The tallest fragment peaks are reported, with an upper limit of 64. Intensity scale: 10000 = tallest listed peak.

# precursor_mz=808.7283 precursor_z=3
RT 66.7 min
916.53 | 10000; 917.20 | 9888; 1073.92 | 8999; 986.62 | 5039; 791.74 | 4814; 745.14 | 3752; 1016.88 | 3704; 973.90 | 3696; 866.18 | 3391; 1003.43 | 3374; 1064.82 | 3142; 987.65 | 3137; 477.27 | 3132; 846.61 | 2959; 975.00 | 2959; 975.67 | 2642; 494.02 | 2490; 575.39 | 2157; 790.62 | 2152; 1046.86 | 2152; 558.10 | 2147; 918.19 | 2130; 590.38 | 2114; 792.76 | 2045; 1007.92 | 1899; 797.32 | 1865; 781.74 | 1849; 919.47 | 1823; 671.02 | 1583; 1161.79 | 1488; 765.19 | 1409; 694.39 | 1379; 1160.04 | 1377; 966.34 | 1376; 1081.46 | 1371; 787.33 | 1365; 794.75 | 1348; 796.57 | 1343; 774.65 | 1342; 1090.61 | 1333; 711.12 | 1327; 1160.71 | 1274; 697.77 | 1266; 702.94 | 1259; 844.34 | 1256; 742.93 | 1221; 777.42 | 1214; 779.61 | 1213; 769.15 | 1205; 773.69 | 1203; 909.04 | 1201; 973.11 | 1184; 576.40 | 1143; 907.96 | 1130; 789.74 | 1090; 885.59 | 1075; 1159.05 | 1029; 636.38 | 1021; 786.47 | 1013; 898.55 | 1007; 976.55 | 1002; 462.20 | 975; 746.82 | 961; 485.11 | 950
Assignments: 462.20 [b4-18], 477.27 [y5], 558.10 [y11(2+)], 590.38 [y6], 694.39 [b6], 745.14 [y14(2+)], 774.65 [y8], 866.18 [y16(2+)], 916.53 [y17(2+)], 919.47 [b8-17], 973.11 [y18(2+)], 986.62 [y10], 987.65 [y10 iso1], 1003.43 [b18(2+)], 1016.88 [y19(2+)], 1046.86 [b19(2+)], 1073.92 [y20(2+)]
Candidate: DYNSITLENEMKPDALLGSSAR (prob. 99%)
Formula: C102H166N28O38S; Error: -0.3 ppm; Share of listed intensity explained: 40%; Cleavages seen: 13 of 21; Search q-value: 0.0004; From protein: Beta-xylanase (SAMN02745229_03062, A0A1M6B0Z7); Protein positions: 72-93; Organism: Butyrivibrio fibrisolvens; Precursor neutral mass: 2423.163 Da; Stretches of unproven order: D1-Y2, L7-E8, N9-M11, P13-D14, A15-L16, S20-R22

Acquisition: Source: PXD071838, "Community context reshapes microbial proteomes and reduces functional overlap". The sample was digested using trypsin. Precursor fragmentation: CID. Low-resolution MS/MS; allow 0.5 m/z on fragment masses.